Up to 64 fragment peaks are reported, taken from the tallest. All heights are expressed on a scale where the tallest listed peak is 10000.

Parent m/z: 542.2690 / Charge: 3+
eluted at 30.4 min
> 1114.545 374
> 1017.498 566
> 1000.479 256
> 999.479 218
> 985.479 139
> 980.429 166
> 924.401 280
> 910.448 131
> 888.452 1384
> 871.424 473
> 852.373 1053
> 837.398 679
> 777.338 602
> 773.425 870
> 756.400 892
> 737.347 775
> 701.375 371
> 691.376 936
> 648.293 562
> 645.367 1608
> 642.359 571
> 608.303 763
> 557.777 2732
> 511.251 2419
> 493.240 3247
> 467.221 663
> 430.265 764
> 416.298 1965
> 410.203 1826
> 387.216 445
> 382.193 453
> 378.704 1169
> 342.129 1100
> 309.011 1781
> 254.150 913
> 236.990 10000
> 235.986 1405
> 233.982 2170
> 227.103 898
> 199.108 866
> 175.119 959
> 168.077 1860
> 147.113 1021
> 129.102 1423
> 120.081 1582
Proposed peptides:
1. QGIE[-18.0106]TPEDQNDLRK [50%]
2. QGIET[-18.0106]PEDQNDLRK [35%]
3. none of these [15%]
Localization is not certain.
Protein: Splicing factor 1 (Sf1, Q64213) | Organism: Mus musculus | Observed mass: 1623.785 Da
Marked peaks (best match): 147.113 -> y1, 416.298 -> y3, 645.367 -> y5, 773.425 -> y6, 387.216 -> y6++, 888.452 -> y7, 1017.498 -> y8, 1114.545 -> y9, 557.777 -> y9++, 410.203 -> b4, 511.251 -> b5, 608.303 -> b6, 737.347 -> b7, 852.373 -> b8, 980.429 -> b9, 129.102 -> y1-H2O, 756.400 -> y6-NH3, 378.704 -> y6-NH3++, 871.424 -> y7-NH3, 999.479 -> y8-H2O, 168.077 -> b2-H2O, 493.240 -> b5-H2O, 199.108 -> internal-TP, 227.103 -> internal-PE, 342.129 -> internal-PED, 1000.479 -> y8-H2O iso1

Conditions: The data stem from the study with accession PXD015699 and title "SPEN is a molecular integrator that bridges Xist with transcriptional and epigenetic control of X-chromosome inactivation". The sample under study is from Mus musculus. Conditions of this sample: material: nuclear extract; extract: GFP-trap immunoprecipitate. Proteins were cut into peptides with trypsin. Data were collected with HCD fragmentation on Q Exactive HF-X.